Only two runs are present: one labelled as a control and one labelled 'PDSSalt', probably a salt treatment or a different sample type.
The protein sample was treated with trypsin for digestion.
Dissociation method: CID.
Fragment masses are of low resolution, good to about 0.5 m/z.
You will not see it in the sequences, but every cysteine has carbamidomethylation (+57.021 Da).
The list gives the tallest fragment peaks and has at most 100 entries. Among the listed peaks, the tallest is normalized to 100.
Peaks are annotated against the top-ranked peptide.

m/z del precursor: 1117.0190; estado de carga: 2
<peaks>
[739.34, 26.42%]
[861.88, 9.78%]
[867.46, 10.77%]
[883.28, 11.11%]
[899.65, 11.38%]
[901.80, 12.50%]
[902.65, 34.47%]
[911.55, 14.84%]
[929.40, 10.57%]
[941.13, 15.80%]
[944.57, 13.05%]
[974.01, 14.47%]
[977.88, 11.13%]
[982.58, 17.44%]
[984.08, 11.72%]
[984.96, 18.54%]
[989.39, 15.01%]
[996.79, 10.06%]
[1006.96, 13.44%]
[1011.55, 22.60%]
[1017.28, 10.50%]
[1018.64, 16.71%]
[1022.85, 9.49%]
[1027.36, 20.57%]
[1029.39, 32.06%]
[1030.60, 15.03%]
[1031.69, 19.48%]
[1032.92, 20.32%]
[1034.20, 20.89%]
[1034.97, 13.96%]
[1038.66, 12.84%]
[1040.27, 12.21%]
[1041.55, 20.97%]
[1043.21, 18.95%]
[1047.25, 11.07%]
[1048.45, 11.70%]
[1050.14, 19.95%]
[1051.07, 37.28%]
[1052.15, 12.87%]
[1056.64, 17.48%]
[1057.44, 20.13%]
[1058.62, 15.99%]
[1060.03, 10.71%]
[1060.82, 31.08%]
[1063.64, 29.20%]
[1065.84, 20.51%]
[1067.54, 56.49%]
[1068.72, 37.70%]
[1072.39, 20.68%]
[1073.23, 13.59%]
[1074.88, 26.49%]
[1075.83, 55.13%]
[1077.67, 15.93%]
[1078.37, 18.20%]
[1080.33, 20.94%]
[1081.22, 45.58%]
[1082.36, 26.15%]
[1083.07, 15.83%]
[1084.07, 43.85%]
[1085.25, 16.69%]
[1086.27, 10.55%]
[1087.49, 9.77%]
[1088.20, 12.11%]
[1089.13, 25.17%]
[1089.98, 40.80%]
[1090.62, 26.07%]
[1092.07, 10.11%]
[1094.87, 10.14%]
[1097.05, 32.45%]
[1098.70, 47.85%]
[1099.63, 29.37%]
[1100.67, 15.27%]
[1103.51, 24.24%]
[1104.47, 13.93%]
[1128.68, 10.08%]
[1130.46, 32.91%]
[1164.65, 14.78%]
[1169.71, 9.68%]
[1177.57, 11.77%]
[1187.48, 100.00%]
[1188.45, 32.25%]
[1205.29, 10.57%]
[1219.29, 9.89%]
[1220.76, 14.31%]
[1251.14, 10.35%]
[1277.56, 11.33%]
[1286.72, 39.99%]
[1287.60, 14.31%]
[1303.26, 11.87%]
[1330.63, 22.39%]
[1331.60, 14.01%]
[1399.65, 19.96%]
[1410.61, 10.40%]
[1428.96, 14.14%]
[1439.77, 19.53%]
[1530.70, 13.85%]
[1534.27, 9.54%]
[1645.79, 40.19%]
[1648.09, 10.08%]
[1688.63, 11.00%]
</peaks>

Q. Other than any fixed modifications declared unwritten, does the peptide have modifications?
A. No, none.

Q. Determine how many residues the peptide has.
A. A total of 21 residues.

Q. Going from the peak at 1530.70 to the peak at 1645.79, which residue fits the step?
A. The separation is 115.09, consistent with aspartate (D) at residue mass 115.03.

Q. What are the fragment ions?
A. {"739.34": "y7", "902.65": "y8 +Y", "1130.46": "y10 +DI", "1187.48": "y11 +G", "1286.72": "y12 +V", "1399.65": "y13 +L", "1530.70": "y14 +M", "1645.79": "y15 +D", "1103.51": "b11", "929.40": "b9-H2O", "1104.47": "b11 isotope", "1188.45": "y11 isotope", "1287.60": "y12 isotope"}

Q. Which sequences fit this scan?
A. GDNSTIDMLVGDIYGGLDYSK
Conf.: firm, 99%

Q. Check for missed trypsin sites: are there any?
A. No missed cleavages.